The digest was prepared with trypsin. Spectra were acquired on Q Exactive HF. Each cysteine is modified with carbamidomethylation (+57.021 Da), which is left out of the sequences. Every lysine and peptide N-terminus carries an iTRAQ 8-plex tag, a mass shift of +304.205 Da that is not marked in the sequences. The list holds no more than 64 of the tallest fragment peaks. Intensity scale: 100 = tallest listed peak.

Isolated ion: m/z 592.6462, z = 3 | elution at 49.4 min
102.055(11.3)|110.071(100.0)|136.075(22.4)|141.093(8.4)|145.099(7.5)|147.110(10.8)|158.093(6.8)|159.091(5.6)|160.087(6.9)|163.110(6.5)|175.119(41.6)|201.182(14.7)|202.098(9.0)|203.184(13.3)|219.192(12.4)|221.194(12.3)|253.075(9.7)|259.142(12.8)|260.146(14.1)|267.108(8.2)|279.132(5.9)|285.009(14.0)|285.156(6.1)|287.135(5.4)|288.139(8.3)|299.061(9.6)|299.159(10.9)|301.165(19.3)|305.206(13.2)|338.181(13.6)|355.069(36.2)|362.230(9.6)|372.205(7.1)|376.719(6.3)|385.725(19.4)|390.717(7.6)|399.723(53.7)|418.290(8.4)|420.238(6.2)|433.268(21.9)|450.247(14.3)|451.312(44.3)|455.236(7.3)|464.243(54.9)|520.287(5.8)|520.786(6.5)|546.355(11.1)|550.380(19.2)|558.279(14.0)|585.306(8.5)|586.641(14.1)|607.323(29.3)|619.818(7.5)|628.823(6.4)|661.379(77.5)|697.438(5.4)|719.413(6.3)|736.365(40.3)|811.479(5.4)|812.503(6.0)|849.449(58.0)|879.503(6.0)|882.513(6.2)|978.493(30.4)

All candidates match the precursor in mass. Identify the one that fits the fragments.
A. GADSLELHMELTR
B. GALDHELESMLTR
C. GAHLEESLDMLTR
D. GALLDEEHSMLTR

It is B, GALDHELESMLTR. Counting the matched b and y ions gives 4 for A, 16 for B, 5 for C and 8 for D.

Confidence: 99%
Annotation: 102.055 -> imm E, 110.071 -> imm H, 158.093 -> y1-NH3, 175.119 -> y1, 259.142 -> y2-NH3, 267.108 -> internal HE, 362.230 -> b1, 390.717 -> b5-H2O++, 399.723 -> b5++, 433.268 -> b2, 455.236 -> b6-H2O++, 464.243 -> b6++, 520.287 -> y4, 520.786 -> b7++, 546.355 -> b3, 558.279 -> y9++, 585.306 -> b8++, 586.641 -> p-H2O+++, 607.323 -> y5, 619.818 -> b9-H2O++, 628.823 -> b9++, 661.379 -> b4, 736.365 -> y6, 849.449 -> y7, 978.493 -> y8